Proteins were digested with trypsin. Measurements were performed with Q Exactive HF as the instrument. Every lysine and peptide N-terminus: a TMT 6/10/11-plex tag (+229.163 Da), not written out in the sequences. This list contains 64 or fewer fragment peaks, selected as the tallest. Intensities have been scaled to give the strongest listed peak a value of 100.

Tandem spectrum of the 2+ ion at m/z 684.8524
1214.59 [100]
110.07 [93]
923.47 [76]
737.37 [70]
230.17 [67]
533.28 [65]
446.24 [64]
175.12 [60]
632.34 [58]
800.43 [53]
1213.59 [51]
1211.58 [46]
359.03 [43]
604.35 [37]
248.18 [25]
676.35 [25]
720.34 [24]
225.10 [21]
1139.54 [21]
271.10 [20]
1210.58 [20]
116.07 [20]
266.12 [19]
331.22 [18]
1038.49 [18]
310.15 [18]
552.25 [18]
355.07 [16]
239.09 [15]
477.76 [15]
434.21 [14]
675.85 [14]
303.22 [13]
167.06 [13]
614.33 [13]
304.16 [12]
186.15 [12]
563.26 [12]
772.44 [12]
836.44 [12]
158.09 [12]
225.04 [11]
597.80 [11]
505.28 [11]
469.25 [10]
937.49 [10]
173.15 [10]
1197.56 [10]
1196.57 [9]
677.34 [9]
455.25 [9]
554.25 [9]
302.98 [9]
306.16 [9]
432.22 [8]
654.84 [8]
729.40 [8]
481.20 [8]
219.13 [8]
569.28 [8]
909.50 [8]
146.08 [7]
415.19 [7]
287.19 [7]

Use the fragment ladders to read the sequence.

Precursor m/z 684.8524, charge 2+, neutral mass 1367.690 Da.

For the y series, read from the C-terminus and start from water plus a proton (19.018):
y1 175.12: +156.10 = R
y2 304.16: +129.04 = E
y3 432.22: +128.06 = Q
y4 569.28: +137.06 = H
y6 737.37: +168.09 = a gap that could be A + P
y7 836.44: +99.07 = V
y8 923.47: +87.03 = S
y9 1038.49: +115.02 = D
Final y -> MH+: 330.21 = T with the terminal +229.16

From a start of one proton (1.007), the b ions read from the N-terminal end:
b1 331.22: +330.21 = T with the terminal +229.16
b2 446.24: +115.02 = D
b3 533.28: +87.04 = S
b4 632.34: +99.06 = V
b5 729.40: +97.06 = P
b6 800.43: +71.03 = A
b7 937.49: +137.06 = H
From the end of the b ladder to the whole peptide (MH+, less water): 413.20 = an unread stretch

The peptide TDSVPAHQER is the match, with a theoretical mass of 1367.700 Da.

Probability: 99%
Peaks accounted for:
H immonium 110.07
y1-NH3 158.09
y1 175.12
tag ion 230.17
int HQ 266.12
a1 303.22
y2 304.16
int PAH 306.16
b1 331.22
y3-NH3 415.19
y3 432.22
int PAHQ 434.21
b2 446.24
b7^2+ 469.25
a3 505.28
b3 533.28
y4-NH3 552.25
int PAHQE 563.26
y4 569.28
b9^2+ 597.80
a4 604.35
b4-H2O 614.33
b4 632.34
prec-H2O^2+ 675.85
prec-NH3^2+ 676.35
y6-NH3 720.34
b5 729.40
y6 737.37
a6 772.44
b6 800.43
y7 836.44
a7 909.50
y8 923.47
b7 937.49
y9 1038.49